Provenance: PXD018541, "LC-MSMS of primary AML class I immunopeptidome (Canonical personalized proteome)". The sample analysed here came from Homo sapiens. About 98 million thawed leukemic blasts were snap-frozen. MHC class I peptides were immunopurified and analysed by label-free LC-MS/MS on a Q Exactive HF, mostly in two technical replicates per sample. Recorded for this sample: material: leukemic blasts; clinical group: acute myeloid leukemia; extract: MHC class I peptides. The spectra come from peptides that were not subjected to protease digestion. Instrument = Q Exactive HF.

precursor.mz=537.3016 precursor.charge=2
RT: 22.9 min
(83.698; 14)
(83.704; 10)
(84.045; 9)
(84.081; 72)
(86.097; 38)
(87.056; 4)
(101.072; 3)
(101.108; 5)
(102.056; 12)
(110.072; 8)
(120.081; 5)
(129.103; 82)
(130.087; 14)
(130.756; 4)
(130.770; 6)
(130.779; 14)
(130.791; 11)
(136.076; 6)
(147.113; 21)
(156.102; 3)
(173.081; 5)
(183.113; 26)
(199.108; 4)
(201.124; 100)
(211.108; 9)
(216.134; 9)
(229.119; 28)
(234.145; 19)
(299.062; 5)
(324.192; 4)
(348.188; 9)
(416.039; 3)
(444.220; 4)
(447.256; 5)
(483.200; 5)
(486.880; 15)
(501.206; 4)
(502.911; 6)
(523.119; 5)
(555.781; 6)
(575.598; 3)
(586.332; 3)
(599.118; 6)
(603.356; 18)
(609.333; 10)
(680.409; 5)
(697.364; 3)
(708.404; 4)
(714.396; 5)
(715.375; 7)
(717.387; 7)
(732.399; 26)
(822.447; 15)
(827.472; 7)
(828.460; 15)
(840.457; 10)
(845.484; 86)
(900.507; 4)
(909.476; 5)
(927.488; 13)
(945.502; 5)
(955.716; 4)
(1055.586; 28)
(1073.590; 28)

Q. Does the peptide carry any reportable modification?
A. None.

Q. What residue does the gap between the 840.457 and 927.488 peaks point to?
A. The observed gap, 87.031, agrees with the residue mass of serine (S), 87.032.

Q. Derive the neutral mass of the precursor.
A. That works out to 1072.589 Da: (m/z − 1.00728) × 2.

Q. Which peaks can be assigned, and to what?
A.
y1 +K	147.113
y2 +S	234.145
y3 +N	348.188
y4 +V	447.256
y5 +R	603.356
y6 +E	732.399
y7 +L	845.484
b2 +EV	229.119
b7	840.457
b8 +S	927.488
y1-H2O	129.103
y1-NH3	130.087
y2-H2O	216.134
y5-NH3	586.332
y6-H2O	714.396
y6-NH3	715.375
y7-H2O	827.472
y7-NH3	828.460
b2-H2O	211.108
b3-H2O	324.192
b5-H2O	609.333
b6-H2O	708.404
b7-H2O	822.447
b8-H2O	909.476
a1	102.056
a2	201.124
parent	1073.590
immonium E-H2O	84.045
immonium K-NH3	84.081
immonium L/I	86.097
immonium N	87.056
immonium K	101.108

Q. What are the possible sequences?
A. EVLERVNSK, probability 99%